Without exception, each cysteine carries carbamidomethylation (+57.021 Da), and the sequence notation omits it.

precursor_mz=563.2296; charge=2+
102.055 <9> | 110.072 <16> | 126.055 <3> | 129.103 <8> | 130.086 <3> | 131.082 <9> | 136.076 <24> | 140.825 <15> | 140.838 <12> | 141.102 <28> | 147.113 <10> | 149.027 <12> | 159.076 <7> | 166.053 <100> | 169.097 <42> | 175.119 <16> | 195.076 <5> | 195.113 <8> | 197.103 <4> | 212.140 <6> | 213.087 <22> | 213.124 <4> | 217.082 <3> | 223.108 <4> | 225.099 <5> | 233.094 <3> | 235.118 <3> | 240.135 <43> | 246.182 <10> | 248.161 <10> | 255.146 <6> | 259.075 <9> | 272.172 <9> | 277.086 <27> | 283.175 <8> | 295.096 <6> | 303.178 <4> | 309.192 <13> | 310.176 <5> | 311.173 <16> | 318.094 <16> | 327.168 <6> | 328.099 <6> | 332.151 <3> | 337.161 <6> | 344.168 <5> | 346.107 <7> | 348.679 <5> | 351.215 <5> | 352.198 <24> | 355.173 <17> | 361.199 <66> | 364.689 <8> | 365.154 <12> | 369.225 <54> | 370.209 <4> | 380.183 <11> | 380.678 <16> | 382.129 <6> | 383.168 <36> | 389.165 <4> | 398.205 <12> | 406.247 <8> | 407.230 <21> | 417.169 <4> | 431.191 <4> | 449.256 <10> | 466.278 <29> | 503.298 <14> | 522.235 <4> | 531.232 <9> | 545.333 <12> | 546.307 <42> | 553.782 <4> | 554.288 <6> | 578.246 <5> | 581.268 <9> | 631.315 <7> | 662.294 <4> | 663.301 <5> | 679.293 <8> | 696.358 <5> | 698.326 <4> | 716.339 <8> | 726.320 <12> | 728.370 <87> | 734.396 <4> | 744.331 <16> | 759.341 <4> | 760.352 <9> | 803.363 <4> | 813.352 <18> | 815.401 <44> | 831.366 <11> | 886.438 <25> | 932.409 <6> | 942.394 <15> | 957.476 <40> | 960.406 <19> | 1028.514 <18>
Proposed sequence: SASHPTYSEM[Oxidation]
Certainty: very high
Modified residues: oxidation on M10
Formula: C46H68N12O19S
Calculated monoisotopic mass: 1124.4444 Da
Precursor error: +0.2 ppm
Share of listed intensity explained: 28%
Bond coverage: 6 of 9
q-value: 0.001
Specificity: one end was not made by the enzyme
Peak labels:
102.055 immonium E
110.072 immonium H
131.082 a2+
136.076 immonium Y
159.076 b2+
166.053 y1+
277.086 y2-H2O+
295.096 y2+
355.173 a4+
365.154 b4-H2O+
382.129 y3+
383.168 b4+
531.232 parent-CH4SO++
578.246 internal-PTYSE
581.268 b6+
679.293 y6-CH4SO+
716.339 a7+
726.320 b7-H2O+
744.331 b7+
813.352 b8-H2O+
831.366 b8+
932.409 a9+
942.394 b9-H2O+
960.406 b9+

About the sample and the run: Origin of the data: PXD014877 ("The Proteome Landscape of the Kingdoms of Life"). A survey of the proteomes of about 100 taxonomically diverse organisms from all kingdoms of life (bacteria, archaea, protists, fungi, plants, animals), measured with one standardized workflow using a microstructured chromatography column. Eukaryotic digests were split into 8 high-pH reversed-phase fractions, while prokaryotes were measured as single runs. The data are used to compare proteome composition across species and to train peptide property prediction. enzyme=trypsin. Measured on Q Exactive (HCD).